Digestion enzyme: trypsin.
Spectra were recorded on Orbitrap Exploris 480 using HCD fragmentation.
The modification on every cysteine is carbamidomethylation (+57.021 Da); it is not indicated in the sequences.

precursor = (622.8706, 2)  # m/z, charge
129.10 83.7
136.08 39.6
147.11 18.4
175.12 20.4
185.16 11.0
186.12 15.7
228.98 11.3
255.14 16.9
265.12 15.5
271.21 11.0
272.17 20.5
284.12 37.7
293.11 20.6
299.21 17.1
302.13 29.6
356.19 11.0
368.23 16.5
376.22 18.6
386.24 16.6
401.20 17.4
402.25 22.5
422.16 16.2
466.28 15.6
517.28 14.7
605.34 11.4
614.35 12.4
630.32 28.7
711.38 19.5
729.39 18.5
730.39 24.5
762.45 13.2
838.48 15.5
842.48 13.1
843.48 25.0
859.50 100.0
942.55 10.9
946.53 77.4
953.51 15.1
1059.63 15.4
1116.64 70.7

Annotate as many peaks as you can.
{"y1 +R": 175.12, "y2 +P": 272.17, "y6": 762.45, "y7 +P": 859.50, "y8 +S": 946.53, "y9 +I": 1059.63, "y10 +G": 1116.64, "b2 +KG": 186.12, "b3 +I": 299.21, "b4 +S": 386.24, "y2-NH3": 255.14, "b4-H2O": 368.23, "b7-H2O": 729.39, "b8-H2O": 842.48, "a3": 271.21, "prec-NH3^2": 614.35, "internal-TY": 265.12, "immonium Y": 136.08}

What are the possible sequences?
KGISPTYIIPR
Confidence: 0.99

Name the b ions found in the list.
b2, b3 and b4.

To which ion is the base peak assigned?
The peak at m/z 859.50 is y7: the last 7 residues (PTYIIPR), charge 1+.